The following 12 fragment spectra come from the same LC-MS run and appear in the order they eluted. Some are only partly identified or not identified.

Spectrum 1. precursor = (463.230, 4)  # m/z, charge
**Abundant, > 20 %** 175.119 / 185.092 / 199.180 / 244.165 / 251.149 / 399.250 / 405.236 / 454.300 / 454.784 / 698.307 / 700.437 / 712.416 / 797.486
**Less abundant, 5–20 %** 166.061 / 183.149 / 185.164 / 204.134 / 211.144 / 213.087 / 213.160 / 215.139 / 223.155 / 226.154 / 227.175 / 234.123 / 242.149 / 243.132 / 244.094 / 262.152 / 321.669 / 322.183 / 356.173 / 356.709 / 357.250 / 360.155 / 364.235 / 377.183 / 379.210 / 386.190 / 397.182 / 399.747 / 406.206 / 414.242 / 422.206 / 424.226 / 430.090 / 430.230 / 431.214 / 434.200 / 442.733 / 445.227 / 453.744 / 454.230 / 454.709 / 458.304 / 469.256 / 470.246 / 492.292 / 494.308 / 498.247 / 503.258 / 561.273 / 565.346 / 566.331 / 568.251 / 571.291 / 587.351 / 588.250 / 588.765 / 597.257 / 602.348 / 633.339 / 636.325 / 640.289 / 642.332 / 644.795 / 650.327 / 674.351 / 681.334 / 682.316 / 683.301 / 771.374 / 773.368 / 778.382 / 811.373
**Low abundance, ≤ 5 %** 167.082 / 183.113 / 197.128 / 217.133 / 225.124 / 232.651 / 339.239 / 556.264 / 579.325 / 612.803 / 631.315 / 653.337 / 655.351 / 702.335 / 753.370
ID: LHQLSGSDQLEATAHSR
Assignment confidence: 0.90
Could also be: -
Formula: C76H124N26O28 | Monoisotopic mass: 1848.9078 Da | Intensity explained: 17% | Backbone bonds with an ion: 11 of 16
Interpreted peaks:
175.119	y1
223.155	a2
251.149	b2
262.152	y2
321.669	y6++
377.183	y7-H2O++
379.210	b3
386.190	y7++
442.733	y8++
470.246	y4
492.292	b4
498.247	y9-NH3++
571.291	y5
579.325	b5
631.315	b12-H2O++
642.332	y6
753.370	y7-H2O
771.374	y7
Another precursor seems to contribute: LHLMPEGK (2+), giving y2 204.134, b3 364.235, y4 430.230, y5 561.273, y6 674.351

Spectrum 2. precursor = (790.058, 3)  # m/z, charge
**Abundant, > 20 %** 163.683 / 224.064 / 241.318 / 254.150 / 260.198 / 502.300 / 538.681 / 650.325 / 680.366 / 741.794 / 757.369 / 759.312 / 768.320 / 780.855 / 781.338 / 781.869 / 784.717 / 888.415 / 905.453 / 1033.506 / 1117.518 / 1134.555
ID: GPVKPSGGPGGGGTQTQQQM[+15.9949]NQLK
Assignment confidence: 0.90
Could also be: -
Formula: C97H162N32O35S | Monoisotopic mass: 2367.1601 Da | Intensity explained: 47% | Backbone bonds with an ion: 7 of 23 | Source protein: Probable ATP-dependent RNA helicase DDX6 (Ddx6, G3I5T3)
Interpreted peaks:
254.150	b3
260.198	y2
502.300	y4
680.366	b8
888.415	y7-NH3
905.453	y7
1033.506	y8
1117.518	y9-NH3
1134.555	y9

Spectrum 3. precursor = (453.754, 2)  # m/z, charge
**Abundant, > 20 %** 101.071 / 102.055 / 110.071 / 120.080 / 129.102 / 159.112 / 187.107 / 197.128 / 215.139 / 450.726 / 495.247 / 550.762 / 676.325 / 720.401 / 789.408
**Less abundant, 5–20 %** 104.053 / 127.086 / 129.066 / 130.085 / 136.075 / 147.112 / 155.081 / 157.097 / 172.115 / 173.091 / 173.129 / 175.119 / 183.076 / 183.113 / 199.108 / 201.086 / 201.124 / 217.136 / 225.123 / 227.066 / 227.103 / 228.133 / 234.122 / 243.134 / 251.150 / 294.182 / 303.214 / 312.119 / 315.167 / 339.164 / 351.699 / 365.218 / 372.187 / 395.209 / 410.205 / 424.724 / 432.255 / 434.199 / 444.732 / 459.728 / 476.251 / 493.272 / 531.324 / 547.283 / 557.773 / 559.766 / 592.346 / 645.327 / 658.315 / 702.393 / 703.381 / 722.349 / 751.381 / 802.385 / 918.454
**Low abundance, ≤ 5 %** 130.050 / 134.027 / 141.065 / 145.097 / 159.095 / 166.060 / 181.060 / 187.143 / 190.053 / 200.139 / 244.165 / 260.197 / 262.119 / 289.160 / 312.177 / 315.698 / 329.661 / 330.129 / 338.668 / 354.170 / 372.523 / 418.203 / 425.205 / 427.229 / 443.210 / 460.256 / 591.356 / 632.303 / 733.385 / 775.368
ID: LSNGKYPK
Assignment confidence: 0.65
Could also be: AEVLQAFK isolated at M+1 [0.10]; something unlisted [0.25]
Different peptides fit this precursor.
Interpreted peaks (best match):
129.102	y1-H2O
130.085	y1-NH3
136.075	Imm-Y
147.112	y1
173.129	a2
183.113	b2-H2O
201.124	b2
244.165	y2
315.167	b3
372.187	b4
592.346	y5
645.327	b6-H2O

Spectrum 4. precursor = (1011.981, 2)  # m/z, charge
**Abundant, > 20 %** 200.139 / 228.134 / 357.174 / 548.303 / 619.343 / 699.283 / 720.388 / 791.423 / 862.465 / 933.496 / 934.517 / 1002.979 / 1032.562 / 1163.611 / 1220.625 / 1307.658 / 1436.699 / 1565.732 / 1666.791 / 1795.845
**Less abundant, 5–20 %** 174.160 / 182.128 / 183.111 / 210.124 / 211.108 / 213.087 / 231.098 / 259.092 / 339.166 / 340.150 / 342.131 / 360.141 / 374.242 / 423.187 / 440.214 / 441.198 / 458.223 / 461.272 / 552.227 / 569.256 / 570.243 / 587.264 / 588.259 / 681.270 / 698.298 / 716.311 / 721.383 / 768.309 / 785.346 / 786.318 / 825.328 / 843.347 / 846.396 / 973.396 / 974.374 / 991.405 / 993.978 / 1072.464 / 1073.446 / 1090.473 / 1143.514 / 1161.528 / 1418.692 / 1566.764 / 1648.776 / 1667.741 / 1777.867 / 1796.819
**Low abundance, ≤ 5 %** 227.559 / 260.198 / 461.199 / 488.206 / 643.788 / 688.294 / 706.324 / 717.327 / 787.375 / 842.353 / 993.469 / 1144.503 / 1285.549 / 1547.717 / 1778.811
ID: QVETEESGMVAAATASSNLK
Assignment confidence: 0.99
Could also be: -
Formula: C82H139N23O34S | Monoisotopic mass: 2021.9575 Da | Intensity explained: 83% | Backbone bonds with an ion: 17 of 19
Interpreted peaks:
200.139	a2
210.124	b2-H2O
211.108	b2-NH3
213.087	int ET-H2O
228.134	b2
231.098	int ET
259.092	int EE
260.198	y2
339.166	b3-H2O
340.150	b3-NH3
342.131	int ETE-H2O
357.174	b3
360.141	int ETE
374.242	y3
440.214	b4-H2O
441.198	b4-NH3
458.223	b4
461.272	y4
548.303	y5
569.256	b5-H2O
570.243	b5-NH3
587.264	b5
619.343	y6
698.298	b6-H2O
699.283	b6-NH3
716.311	b6
720.388	y7
785.346	b7-H2O
786.318	b7-NH3
791.423	y8
842.353	b8-H2O
843.347	b8-NH3
862.465	y9
933.496	y10
973.396	b9-H2O
974.374	b9-NH3
991.405	b9
1002.979	p-H2O++
1032.562	y11
1072.464	b10-H2O
1073.446	b10-NH3
1090.473	b10
1143.514	b11-H2O
1144.503	b11-NH3
1161.528	b11
1163.611	y12
1220.625	y13
1285.549	b13-H2O
1307.658	y14
1418.692	y15-H2O
1436.699	y15
1547.717	y16-H2O
1565.732	y16
1648.776	y17-H2O
1666.791	y17
1778.811	y18-NH3
1795.845	y18

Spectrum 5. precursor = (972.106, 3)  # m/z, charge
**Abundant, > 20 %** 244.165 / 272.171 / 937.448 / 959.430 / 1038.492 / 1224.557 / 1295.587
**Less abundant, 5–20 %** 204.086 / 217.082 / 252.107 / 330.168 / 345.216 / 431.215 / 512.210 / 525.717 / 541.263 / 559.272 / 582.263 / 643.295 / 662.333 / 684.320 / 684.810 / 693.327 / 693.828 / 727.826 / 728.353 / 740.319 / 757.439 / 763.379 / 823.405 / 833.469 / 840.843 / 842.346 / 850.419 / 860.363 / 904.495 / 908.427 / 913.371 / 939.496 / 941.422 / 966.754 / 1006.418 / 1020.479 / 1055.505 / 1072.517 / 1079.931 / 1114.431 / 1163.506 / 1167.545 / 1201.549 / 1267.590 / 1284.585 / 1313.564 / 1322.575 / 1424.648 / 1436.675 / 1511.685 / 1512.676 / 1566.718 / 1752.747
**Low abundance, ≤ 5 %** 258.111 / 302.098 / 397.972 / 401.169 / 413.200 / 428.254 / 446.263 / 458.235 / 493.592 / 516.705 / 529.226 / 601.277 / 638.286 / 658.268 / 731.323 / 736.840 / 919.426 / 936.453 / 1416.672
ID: TDLTQGDEVIETTSEAGETSSTSETTPK
Assignment confidence: 0.99
Could also be: -
Formula: C117H192N30O56 | Monoisotopic mass: 2913.3098 Da | Intensity explained: 53% | Backbone bonds with an ion: 22 of 27
Interpreted peaks:
217.082	b2
244.165	y2
258.111	int EAG
302.098	int GDE
330.168	b3
345.216	y3
401.169	int GDEV
413.200	b4-H2O
428.254	y4-H2O
431.215	b4
446.263	y4
541.263	b5-H2O
559.272	b5
662.333	y6
731.323	b7
763.379	y7
842.346	b8-H2O
850.419	y8
860.363	b8
919.426	y9-H2O
937.448	y9
941.422	b9-H2O
959.430	b9
1020.479	y10-H2O
1038.492	y10
1055.505	b10-NH3
1072.517	b10
1167.545	y11
1201.549	b11
1224.557	y12
1284.585	b12-H2O
1295.587	y13
1424.648	y14
1511.685	y15
1512.676	y15 isotope

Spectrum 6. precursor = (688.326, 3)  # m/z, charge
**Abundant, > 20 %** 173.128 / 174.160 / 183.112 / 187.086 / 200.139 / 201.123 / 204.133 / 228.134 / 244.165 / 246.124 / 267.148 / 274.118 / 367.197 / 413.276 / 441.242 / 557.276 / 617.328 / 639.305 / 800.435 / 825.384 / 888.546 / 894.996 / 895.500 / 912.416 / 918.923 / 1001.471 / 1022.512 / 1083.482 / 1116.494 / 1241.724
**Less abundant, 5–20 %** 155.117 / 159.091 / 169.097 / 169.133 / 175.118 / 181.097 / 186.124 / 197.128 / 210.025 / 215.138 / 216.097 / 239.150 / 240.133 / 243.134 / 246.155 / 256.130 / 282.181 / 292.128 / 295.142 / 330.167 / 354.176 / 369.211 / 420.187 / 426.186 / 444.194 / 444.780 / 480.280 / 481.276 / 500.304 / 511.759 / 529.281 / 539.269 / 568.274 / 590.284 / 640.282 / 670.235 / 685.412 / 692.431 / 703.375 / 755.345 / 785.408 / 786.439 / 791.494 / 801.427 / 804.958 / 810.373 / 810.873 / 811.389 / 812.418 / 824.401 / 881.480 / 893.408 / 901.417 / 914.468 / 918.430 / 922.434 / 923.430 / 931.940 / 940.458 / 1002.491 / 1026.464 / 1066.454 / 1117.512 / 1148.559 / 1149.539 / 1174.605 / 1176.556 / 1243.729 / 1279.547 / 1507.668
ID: NLGGTLDLYDTDEHFQPK
Assignment confidence: 0.90
Could also be: -
Formula: C91H135N23O32 | Monoisotopic mass: 2061.9643 Da | Intensity explained: 18% | Backbone bonds with an ion: 7 of 17
Interpreted peaks:
200.139	a2
228.134	b2
244.165	y2
267.148	b3-H2O
640.282	y10++
810.873	y13++
918.430	y16++
918.923	y16++ isotope
1001.471	y8
1116.494	y9
1279.547	y10
1507.668	y12

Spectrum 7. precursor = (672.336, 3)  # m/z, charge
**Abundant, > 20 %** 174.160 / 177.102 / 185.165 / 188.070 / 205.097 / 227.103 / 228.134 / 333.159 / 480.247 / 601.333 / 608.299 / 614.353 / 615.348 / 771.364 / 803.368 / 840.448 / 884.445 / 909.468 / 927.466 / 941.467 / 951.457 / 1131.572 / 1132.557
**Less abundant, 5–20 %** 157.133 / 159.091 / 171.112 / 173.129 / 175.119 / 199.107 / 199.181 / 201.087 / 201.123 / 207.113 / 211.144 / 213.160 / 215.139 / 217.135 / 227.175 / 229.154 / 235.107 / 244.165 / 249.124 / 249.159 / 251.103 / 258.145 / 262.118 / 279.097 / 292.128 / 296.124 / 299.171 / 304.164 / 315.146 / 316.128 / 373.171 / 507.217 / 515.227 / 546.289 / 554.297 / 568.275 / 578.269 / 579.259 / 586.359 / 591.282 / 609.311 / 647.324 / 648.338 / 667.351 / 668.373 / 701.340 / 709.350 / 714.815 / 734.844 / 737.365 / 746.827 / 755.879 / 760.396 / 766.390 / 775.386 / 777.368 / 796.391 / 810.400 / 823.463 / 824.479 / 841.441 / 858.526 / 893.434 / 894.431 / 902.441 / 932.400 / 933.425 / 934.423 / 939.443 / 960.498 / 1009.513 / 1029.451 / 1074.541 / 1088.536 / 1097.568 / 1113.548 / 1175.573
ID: KLDSGLPESFGIYQGFEK
Assignment confidence: 0.90
Could also be: -
Formula: C93H139N21O29 | Monoisotopic mass: 2014.0048 Da | Intensity explained: 33% | Backbone bonds with an ion: 8 of 17
Interpreted peaks:
258.145	y2-H2O
292.128	int SFG
299.171	b6-NH3++
373.171	int LDSG
480.247	y4
591.282	y5-NH3
608.299	y5
614.353	b6
701.340	y12++
771.364	y6
840.448	b8
884.445	y7
909.468	b9-H2O
927.466	b9
941.467	y8
1074.541	b10
1088.536	y9
1113.548	b11-H2O
1131.572	b11
1175.573	y10

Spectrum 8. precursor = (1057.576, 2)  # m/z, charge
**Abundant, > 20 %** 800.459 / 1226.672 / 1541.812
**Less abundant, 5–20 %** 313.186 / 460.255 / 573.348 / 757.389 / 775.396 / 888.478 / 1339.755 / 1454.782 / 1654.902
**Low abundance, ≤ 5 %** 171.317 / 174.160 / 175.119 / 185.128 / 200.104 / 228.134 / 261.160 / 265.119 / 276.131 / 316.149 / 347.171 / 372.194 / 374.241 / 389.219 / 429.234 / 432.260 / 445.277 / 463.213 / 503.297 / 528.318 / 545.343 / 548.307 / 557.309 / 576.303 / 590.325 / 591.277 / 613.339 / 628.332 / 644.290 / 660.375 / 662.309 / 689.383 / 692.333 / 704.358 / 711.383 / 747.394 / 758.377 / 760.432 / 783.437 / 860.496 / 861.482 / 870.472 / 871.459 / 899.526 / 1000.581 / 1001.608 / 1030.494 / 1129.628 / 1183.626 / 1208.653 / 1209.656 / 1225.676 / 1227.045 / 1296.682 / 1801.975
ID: IAQFLSDIPETVPLSTINR
Assignment confidence: 0.99
Could also be: -
Formula: C95H156N24O30 | Monoisotopic mass: 2113.1419 Da | Intensity explained: 83% | Backbone bonds with an ion: 14 of 18
Interpreted peaks:
175.119	y1
185.128	b2
200.104	int AQ
228.134	int IN
261.160	int FL
313.186	b3
316.149	int LSD
347.171	int AQF
389.219	int QFL
429.234	int LSDI
432.260	a4
460.255	b4
503.297	y4
590.325	y5
660.375	b6
757.389	b7-H2O
758.377	b7-NH3
775.396	b7
783.437	y7-NH3
800.459	y7
870.472	b8-H2O
871.459	b8-NH3
888.478	b8
899.526	y8
1000.581	y9
1129.628	y10
1208.653	y11-H2O
1209.656	y11-NH3
1226.672	y11
1296.682	b12-H2O
1339.755	y12
1454.782	y13
1541.812	y14
1654.902	y15
1801.975	y16

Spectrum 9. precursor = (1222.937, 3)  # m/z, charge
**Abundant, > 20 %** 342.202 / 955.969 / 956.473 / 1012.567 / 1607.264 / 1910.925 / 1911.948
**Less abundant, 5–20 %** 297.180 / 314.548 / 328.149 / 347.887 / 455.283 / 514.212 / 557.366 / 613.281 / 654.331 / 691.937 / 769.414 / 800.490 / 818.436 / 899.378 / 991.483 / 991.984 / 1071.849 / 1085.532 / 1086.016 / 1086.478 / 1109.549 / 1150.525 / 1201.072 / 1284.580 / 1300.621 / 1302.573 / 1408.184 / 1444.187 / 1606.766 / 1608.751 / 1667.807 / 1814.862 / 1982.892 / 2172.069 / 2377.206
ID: DIILPTEADVSLTEGMAPPTEDEMVPDKDVTLPK
Assignment confidence: 0.90
Could also be: -
Formula: C159H260N36O58S2 | Monoisotopic mass: 3665.7944 Da | Intensity explained: 56% | Backbone bonds with an ion: 9 of 33
Interpreted peaks:
328.149	int PTE
342.202	b3
455.283	b4
514.212	int PTEAD
557.366	y5
613.281	int PTEADV
800.490	y7
955.969	y17++
956.473	y17++ isotope
991.483	y18++
991.984	y18++ isotope
1012.567	y9
1085.532	y20++
1300.621	y24++
1606.766	y30++
1667.807	b16-H2O
1910.925	y17

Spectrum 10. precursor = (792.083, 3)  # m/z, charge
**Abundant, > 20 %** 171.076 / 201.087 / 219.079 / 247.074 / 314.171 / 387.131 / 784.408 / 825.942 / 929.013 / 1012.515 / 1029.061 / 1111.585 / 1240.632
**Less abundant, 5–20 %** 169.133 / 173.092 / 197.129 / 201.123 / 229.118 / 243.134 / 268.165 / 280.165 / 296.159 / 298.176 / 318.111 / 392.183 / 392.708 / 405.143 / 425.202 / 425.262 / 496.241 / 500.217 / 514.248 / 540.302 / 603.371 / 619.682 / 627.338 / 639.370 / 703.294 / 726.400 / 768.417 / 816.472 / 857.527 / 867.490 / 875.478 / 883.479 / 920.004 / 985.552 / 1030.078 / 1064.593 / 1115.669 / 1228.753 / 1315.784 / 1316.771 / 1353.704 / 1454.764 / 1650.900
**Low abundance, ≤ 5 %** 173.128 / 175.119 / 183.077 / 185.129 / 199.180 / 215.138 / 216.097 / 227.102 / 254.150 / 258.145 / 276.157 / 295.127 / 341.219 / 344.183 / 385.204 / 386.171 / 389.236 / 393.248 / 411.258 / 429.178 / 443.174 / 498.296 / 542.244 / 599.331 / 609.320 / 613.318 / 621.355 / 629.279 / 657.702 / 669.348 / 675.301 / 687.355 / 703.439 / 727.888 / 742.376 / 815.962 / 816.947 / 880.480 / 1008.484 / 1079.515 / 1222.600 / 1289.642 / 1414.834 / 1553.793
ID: DMASLPESEVSLGKEVVTLLEK
Assignment confidence: 0.99
Could also be: -
Formula: C103H176N24O37S | Monoisotopic mass: 2373.2349 Da | Intensity explained: 37% | Backbone bonds with an ion: 13 of 21
Interpreted peaks:
219.079	a2
247.074	b2
258.145	y2-H2O
276.157	y2
280.165	int SLP-H2O
298.176	int SLP
318.111	b3
387.131	b4-H2O
389.236	y3
405.143	b4
443.174	int PESE
500.217	b5-H2O
542.244	int PESEV
603.371	y5
629.279	int PESEVS
815.962	y15++
880.480	y16++
920.004	y17-H2O++
929.013	y17++
985.552	y18++
1029.061	y19++
1064.593	y20++
1115.669	y10
1228.753	y11
1315.784	y12
1414.834	y13
Another precursor seems to contribute: EALEALVPVTIEVEVPFDLHR (3+), giving y1 175.119, b2 201.087, b3 314.171, y3 425.262, b5 514.248, b6 627.338, y5 687.355, b7 726.400, y6 784.408, y7 883.479, y8 1012.515, y9 1111.585, y10 1240.632, y12 1454.764

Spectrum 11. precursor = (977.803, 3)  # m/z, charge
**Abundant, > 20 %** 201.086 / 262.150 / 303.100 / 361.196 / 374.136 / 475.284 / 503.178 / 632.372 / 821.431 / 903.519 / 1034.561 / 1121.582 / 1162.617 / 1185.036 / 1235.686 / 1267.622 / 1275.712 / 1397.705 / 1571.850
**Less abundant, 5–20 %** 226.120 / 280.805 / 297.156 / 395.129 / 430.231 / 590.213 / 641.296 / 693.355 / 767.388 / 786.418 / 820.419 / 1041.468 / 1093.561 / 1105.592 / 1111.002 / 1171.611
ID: [+42.0106]-MEAESPASEGVTEPQALGAMGTIGSLLSR
Assignment confidence: 0.90
Could also be: -
Formula: C122H203N33O46S2 | Monoisotopic mass: 2930.4001 Da | Intensity explained: 64% | Backbone bonds with an ion: 12 of 28 | Source protein: Solute carrier family 35 member F2 isoform X1 (Slc35f2, A0A9J7FXH2)
Interpreted peaks:
201.086	int EA
226.120	int PQ
262.150	y2
297.156	int PQA
303.100	b2
374.136	b3
503.178	b4
590.213	b5
632.372	y6
786.418	y16++
903.519	y9
1034.561	y10
1105.592	y11
1162.617	y12
1171.611	y24++
1275.712	y13
1571.850	y16

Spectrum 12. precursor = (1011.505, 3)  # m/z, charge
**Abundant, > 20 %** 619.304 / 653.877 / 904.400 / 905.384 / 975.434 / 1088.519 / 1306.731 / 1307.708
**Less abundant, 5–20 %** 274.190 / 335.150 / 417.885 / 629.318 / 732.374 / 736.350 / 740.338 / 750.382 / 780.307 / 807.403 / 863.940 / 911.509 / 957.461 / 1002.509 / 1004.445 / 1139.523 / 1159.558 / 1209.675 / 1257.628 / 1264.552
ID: TQALMLHIDSFIENLFALAGDEEAEVR
Assignment confidence: 0.90
Could also be: -
Formula: C134H210N34O44S | Monoisotopic mass: 3031.4961 Da | Intensity explained: 38% | Backbone bonds with an ion: 9 of 26
Interpreted peaks:
274.190	y2
629.318	b11++
750.382	b13++
807.403	b14++
863.940	b15++
904.400	y8
975.434	y9
1088.519	y10
1159.558	y11
1257.628	b11

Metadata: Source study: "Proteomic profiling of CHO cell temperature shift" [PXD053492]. Species sampled: Cricetulus griseus. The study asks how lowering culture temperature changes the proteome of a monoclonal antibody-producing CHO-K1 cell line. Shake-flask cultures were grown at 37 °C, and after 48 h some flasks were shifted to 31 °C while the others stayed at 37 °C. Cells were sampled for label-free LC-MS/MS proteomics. Experimental condition: strain: CHO-K1 (monoclonal antibody producing); material: cells; medium: SFM-II; treatment: temperature shift to 31 °C. Digestion of the proteins employed trypsin. Fragmentation: HCD; instrument: Orbitrap Eclipse.